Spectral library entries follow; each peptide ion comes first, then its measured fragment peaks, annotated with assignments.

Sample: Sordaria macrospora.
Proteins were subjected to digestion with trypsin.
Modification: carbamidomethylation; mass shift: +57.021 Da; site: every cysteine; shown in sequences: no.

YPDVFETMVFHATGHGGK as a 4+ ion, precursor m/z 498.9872
m=143.12 h=17
m=147.04 h=6
m=147.07 h=7
m=147.11 h=7 = y1
m=157.10 h=12
m=171.11 h=8
m=175.12 h=7
m=185.09 h=9 = PD-CO internal
m=187.11 h=16 = y2-NH3
m=203.12 h=11
m=204.13 h=6 = y2
m=205.10 h=12 = TM-CO internal
m=209.10 h=5 = HA internal
m=213.09 h=40 = PD internal
m=219.15 h=11
m=233.10 h=13 = TM internal
m=233.12 h=8 = a2
m=243.14 h=8
m=249.12 h=5 = FE-CO internal
m=261.16 h=20 = y3
m=277.12 h=6 = FE internal
m=285.13 h=18 = FH internal
m=312.15 h=37 = PDV internal
m=332.16 h=5 = TMV internal
m=367.19 h=8
m=376.15 h=23 = b3
m=398.21 h=7 = y4
m=431.23 h=9
m=447.22 h=33 = y9-H2O^2+
m=455.24 h=10 = y5
m=456.73 h=6
m=459.22 h=13 = PDVF internal
m=475.22 h=30 = b4
m=482.27 h=7
m=486.29 h=17
m=517.30 h=11
m=538.27 h=5 = y6-H2O
m=556.28 h=33 = y6
m=571.79 h=5
m=585.36 h=11
m=588.27 h=9 = PDVFE internal
m=594.29 h=12
m=609.32 h=9 = y7-H2O
m=613.30 h=7 = y12-NH3^2+
m=621.81 h=13 = y12^2+
m=622.30 h=28
m=627.32 h=64 = y7
m=668.81 h=5
m=671.30 h=6
m=677.82 h=8 = y13-NH3^2+
m=688.41 h=10
m=714.38 h=13
m=746.37 h=9 = y8-H2O
m=751.34 h=13 = b6
m=764.38 h=100 = y8
m=767.40 h=7
m=827.49 h=13
m=834.37 h=5 = b7-H2O
m=855.50 h=6
m=911.45 h=64 = y9
m=1010.51 h=41 = y10
m=1035.59 h=18
m=1141.56 h=26 = y11
m=1518.71 h=7 = y14
P(correct): 0.99

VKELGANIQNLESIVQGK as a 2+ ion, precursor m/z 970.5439
m=136.08 h=10
m=147.11 h=19 = y1
m=169.10 h=17
m=196.45 h=7
m=204.13 h=49 = y2
m=226.12 h=12
m=228.13 h=10 = NI internal
m=228.17 h=37 = b2
m=230.08 h=69
m=248.16 h=7
m=286.14 h=10
m=311.11 h=77
m=314.18 h=36 = y3-H2O
m=315.17 h=50 = y3-NH3
m=332.19 h=76 = y3
m=339.20 h=11 = b3-H2O
m=356.19 h=12 = NIQ internal
m=357.22 h=32 = b3
m=399.22 h=40
m=424.19 h=24
m=431.26 h=100 = y4
m=456.25 h=8
m=468.22 h=9
m=470.30 h=9 = b4
m=527.31 h=9
m=529.34 h=41
m=544.34 h=22 = y5
m=598.35 h=29 = b6
m=631.38 h=53 = y6
m=712.39 h=22 = b7
m=760.42 h=48 = y7
m=825.48 h=23 = b8
m=860.49 h=49
m=873.50 h=8 = y8
m=921.50 h=23
m=936.49 h=8
m=953.53 h=21 = b9
m=987.54 h=28 = y9
m=988.55 h=30
m=1098.59 h=29 = y10-NH3
m=1099.57 h=17
m=1115.60 h=56 = y10
m=1181.67 h=9
m=1226.62 h=7
m=1228.68 h=11 = y11
m=1229.68 h=29
m=1235.11 h=7
m=1310.71 h=18
m=1342.72 h=18 = y12
m=1343.74 h=45
m=1413.77 h=8 = y13
m=1414.75 h=15
m=1470.80 h=36 = y14
m=1471.79 h=82
m=1493.81 h=9
m=1510.83 h=37
m=1584.88 h=39
m=1592.76 h=10
m=1608.85 h=10
m=1609.89 h=34
m=1695.90 h=7 = y16-NH3
m=1713.92 h=37
m=1737.94 h=20
m=1923.03 h=41
P(correct): 0.99